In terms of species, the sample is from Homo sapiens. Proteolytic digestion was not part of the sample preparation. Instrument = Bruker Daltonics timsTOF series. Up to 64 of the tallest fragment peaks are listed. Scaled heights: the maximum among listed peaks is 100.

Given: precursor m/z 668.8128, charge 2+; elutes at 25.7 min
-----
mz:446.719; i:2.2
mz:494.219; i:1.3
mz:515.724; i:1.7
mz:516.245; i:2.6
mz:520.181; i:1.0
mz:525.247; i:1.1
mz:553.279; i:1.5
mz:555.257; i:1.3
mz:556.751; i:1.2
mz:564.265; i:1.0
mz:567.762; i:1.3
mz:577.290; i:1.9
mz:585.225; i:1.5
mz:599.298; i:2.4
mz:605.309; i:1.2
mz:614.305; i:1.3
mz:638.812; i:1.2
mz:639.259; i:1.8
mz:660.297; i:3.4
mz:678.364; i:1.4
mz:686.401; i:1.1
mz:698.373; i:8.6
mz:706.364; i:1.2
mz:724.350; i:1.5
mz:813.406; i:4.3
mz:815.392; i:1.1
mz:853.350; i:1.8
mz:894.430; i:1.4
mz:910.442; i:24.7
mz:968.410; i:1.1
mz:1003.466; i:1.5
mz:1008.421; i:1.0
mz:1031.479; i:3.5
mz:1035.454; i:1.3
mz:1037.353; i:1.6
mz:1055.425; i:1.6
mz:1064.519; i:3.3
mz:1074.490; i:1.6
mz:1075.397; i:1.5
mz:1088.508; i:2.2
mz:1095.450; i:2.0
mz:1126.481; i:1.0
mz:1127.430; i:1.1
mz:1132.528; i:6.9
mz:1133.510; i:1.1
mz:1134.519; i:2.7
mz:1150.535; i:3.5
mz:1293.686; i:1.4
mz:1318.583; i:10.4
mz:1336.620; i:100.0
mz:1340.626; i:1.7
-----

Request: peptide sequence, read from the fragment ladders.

For the precursor at m/z 668.8128 in charge state 2+, the neutral mass is 1335.611 Da.

y ladder as read from the C-terminus, with water plus a proton (19.018) as the base:
y? 599.298: +580.280 = an unresolved gap
y? 698.373: +99.075 = V
y? 813.406: +115.033 = D
y? 910.442: +97.036 = P
Gap between the last y ion and the whole peptide (MH+): 426.18 = an unresolved gap

b series, N-terminal residue first, counted from a proton (1.007):
b? 639.259: +638.252 = an unresolved gap
b? 894.430: +255.171 = possibly R + V
b? 1031.479: +137.049 = H
b? 1132.528: +101.049 = T
From the last b ion to the whole peptide (MH+ - H2O): 186.08 = W

Joining the ladders at b 894.430 and y 599.298: 156.10 = R

From these steps alone: (426.18 Da)PDVRHTW.

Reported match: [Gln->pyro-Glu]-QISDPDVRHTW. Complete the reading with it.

426.18 Da is [Gln->pyro-Glu]-QISD, whose residues add up to 426.175.
The whole peptide comes to 1335.621 Da, against 1335.611 measured.

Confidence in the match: 99%
Peak assignments: 446.719 = y_7-H2O(2+), 516.245 = b_9(2+), 556.751 = y_9(2+), 599.298 = y_4, 605.309 = internal PDVRH, 639.259 = b_6, 660.297 = precursor-NH3(2+), 698.373 = y_5, 706.364 = internal PDVRHT, 813.406 = y_6, 894.430 = b_8, 910.442 = y_7, 1031.479 = b_9, 1132.528 = b_10, 1336.620 = precursor